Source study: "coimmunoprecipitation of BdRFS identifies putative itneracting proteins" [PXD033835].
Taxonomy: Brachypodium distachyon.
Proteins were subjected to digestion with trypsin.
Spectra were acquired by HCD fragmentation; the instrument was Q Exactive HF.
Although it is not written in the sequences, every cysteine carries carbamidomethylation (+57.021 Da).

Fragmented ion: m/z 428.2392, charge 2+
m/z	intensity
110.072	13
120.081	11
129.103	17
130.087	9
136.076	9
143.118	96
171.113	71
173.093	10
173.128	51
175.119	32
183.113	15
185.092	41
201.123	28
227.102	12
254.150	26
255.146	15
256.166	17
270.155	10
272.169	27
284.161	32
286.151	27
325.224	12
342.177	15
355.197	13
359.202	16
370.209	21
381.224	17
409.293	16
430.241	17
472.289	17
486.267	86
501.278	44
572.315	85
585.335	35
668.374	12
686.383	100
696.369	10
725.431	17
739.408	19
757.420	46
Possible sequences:
- (+42.01)-AAVAAAPSR 0.98
Mods: acetylation on the N-terminus
Molecular formula: C36H62N12O12
Calculated mass: 854.4610 Da
Mass error: +3.3 ppm
Source protein: T-complex protein 1 subunit delta (LOC100840540, I1HZW0)
Precursor neutral mass: 854.464 Da
Explained peaks:
175.119 y1
185.092 b2
256.166 a3
284.161 b3
342.177 y3-NH3
355.197 b4
359.202 y3
430.241 y4
501.278 y5
572.315 y6